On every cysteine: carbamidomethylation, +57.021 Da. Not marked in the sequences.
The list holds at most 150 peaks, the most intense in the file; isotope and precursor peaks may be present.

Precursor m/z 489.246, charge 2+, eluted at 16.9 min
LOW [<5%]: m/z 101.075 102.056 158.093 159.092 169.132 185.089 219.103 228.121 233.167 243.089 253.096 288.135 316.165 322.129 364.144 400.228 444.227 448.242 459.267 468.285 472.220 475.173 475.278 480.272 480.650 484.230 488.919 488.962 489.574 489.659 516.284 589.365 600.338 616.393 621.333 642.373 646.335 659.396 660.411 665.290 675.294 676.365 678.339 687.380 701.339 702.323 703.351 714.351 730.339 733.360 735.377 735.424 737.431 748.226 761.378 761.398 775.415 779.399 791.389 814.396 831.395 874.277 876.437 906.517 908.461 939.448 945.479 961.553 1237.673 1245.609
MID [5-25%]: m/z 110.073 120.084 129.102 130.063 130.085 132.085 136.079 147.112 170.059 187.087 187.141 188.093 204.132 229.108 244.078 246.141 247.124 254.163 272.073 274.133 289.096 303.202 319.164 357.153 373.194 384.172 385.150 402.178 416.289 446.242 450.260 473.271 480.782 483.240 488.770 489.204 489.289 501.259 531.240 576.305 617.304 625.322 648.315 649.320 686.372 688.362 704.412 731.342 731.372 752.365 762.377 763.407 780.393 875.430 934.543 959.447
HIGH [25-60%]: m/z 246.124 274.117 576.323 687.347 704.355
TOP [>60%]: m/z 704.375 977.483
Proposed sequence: SWQCIVGK
Match confidence: 99%
Close rivals: none found
Modified residues: only the fixed ones; Chemical formula: C43H68N12O12S; Bonds covered: 6 of 7; Order not shown by the fragments: S1-W2
Peak annotations: {"147.112": "y1", "204.132": "y2", "303.202": "y3", "416.289": "y4", "576.323": "y5", "704.375": "y6", "274.117": "b2", "402.178": "b3", "675.294": "b5", "831.395": "b7", "129.102": "y1-H2O", "130.085": "y1-NH3", "687.347": "y6-NH3", "384.172": "b3-H2O", "385.150": "b3-NH3", "246.124": "a2", "977.483": "parent", "475.173": "int(WQC)", "159.092": "immonium W"}

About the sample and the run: Organism of origin: Taenia hydatigena. The digest was prepared with trypsin. Recorded on TripleTOF 5600.